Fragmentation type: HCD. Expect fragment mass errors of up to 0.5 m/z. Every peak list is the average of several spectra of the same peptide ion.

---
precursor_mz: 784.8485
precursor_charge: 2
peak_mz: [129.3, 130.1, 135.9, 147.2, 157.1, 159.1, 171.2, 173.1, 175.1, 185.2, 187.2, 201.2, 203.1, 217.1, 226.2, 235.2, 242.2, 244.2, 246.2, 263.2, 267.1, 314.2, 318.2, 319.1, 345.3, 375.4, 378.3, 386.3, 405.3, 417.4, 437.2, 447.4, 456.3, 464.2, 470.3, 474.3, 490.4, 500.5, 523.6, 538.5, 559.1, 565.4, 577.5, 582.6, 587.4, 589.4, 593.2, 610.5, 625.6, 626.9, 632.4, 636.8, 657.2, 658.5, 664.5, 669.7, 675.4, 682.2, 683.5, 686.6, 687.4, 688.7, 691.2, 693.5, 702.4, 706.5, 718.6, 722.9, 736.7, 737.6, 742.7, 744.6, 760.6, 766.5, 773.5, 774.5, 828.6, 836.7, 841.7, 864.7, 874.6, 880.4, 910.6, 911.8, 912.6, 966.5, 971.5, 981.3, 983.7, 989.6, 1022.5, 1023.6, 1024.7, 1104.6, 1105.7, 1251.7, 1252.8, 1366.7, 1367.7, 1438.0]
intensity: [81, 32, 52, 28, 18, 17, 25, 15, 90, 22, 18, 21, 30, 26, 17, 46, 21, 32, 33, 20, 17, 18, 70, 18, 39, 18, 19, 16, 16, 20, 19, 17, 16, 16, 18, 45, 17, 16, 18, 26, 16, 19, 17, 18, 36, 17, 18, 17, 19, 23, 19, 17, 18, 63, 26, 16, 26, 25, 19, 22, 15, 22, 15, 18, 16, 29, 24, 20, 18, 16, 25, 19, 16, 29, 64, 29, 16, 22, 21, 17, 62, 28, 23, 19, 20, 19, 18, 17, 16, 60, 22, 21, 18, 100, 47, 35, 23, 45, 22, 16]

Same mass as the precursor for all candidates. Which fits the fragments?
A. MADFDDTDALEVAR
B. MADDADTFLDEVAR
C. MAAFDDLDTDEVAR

The answer is A. Per candidate, the matched b and y ions number 17 for A, 12 for B and 9 for C.

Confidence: firm, 99%
Assignments: y10 (1104.6); y1 or a2 (175.1); b3 (318.2); y7 (773.5); y6 (658.5); y8 (874.6); y9 (989.6); y10 isotope (1105.7); y12 (1366.7); y4 (474.3); y3 (345.3); y5 (587.4); y11 (1251.7); y2 (246.2); b2 (203.1); y7 isotope (774.5); y11 isotope (1252.8); y12 isotope (1367.7); b2-H2O (185.2); a4 (437.2); y9-H2O (971.5); y4-H2O (456.3)